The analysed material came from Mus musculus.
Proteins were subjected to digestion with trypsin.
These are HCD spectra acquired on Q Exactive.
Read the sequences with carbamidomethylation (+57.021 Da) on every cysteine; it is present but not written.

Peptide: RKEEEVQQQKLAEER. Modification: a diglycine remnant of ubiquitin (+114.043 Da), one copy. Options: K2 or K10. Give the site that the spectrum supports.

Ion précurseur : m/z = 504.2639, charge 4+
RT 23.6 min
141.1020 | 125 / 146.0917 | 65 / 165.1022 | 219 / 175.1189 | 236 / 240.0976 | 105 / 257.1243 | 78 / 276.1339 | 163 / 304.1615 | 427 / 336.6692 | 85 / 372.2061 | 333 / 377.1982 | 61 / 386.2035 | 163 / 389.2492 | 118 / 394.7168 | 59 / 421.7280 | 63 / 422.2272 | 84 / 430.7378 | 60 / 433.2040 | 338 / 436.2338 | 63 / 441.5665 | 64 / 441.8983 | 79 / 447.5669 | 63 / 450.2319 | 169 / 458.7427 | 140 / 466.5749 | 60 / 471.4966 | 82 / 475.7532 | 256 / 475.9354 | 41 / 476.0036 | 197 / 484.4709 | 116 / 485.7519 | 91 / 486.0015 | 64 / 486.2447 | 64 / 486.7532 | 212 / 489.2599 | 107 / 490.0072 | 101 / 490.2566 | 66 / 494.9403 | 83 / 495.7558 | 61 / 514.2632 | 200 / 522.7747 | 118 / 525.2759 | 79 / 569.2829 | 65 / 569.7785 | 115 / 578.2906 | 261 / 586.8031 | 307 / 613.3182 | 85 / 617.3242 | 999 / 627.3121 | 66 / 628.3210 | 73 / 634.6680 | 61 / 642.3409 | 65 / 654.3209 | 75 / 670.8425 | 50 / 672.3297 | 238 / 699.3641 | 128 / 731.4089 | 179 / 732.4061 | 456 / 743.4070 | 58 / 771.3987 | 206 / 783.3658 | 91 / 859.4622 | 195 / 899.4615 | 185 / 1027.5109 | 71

Result: site K10, RKEEEVQQQK[+114.0429]LAEER. b9++ at 578.2906, b5+ at 672.3297 and b6+ at 771.3987 can be explained by K10 but not by K2.

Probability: 99%
Peak assignments:
y1+ +R: 175.1189
y2+ +E: 304.1615
y3+ +E: 433.2040
y5+ +LA: 617.3242
y6+ +K[+114.0429]: 859.4622
b5+: 672.3297
b5++: 336.6692
b6+ +V: 771.3987
b6++: 386.2035
b7+ +Q: 899.4615
b7++: 450.2319
b8+ +Q: 1027.5109
b8++: 514.2632
b9++ +Q: 578.2906
b10++ +K[+114.0429]: 699.3641
b10+++: 466.5749
y7-NH3++: 485.7519
y9-H2O++: 613.3182
b4-H2O+: 525.2759
b5-H2O+: 654.3209
b6-H2O++: 377.1982
b9-H2O++: 569.2829
b9-NH3++: 569.7785
a6+: 743.4070
int. QQ: 257.1243